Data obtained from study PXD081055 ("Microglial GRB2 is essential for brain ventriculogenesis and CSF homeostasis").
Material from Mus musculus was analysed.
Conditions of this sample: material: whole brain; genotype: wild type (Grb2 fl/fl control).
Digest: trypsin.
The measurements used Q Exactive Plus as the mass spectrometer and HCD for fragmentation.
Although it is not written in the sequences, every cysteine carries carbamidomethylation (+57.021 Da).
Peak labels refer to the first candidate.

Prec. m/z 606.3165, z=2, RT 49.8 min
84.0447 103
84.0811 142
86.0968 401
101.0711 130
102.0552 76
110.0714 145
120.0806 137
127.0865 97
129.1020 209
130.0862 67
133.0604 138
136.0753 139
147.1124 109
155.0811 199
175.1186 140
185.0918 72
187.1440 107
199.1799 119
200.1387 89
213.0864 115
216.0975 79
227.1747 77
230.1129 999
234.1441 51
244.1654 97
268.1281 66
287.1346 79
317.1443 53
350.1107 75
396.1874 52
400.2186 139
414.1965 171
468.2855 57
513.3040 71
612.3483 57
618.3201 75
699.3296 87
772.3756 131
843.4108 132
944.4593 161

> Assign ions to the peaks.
{"L/I immonium": 86.0968, "a2": 127.0865, "b2": 155.0811, "y1": 175.1186, "y6": 612.3483, "y7": 772.3756, "y8": 843.4108, "y9": 944.4593}

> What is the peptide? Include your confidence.
GPLTACSGPPVR 0.99

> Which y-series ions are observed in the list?
y1, y6, y7, y8 and y9.